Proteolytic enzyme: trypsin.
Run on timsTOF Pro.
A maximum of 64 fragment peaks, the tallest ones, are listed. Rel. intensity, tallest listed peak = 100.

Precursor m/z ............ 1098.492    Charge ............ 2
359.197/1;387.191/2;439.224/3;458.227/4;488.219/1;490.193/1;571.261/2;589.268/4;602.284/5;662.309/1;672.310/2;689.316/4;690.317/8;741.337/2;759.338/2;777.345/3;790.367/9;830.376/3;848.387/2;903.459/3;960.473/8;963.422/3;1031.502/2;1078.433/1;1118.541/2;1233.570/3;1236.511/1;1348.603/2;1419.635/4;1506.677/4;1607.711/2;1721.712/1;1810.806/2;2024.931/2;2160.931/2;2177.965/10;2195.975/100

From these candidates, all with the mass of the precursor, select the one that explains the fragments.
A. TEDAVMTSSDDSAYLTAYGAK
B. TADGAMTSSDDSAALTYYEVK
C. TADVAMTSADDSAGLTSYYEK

Option C: TADVAMTSADDSAGLTSYYEK.

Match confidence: near certain, 99%
Assigned peaks: a4 at 359.197, b4 at 387.191, y3 at 439.224, b5 at 458.227, b6-H2O at 571.261, b6 at 589.268, y4 at 602.284, b7-H2O at 672.310, y5 at 689.316, b7 at 690.317, b8-H2O at 759.338, b8 at 777.345, y6 at 790.367, b9-H2O at 830.376, b9 at 848.387, y7 at 903.459, y8 at 960.473, b10 at 963.422, y9 at 1031.502, b11 at 1078.433, y10 at 1118.541, y11 at 1233.570, b13 at 1236.511, y12 at 1348.603, y13 at 1419.635, y14 at 1506.677, y15 at 1607.711, y16-NH3 at 1721.712, parent at 2195.975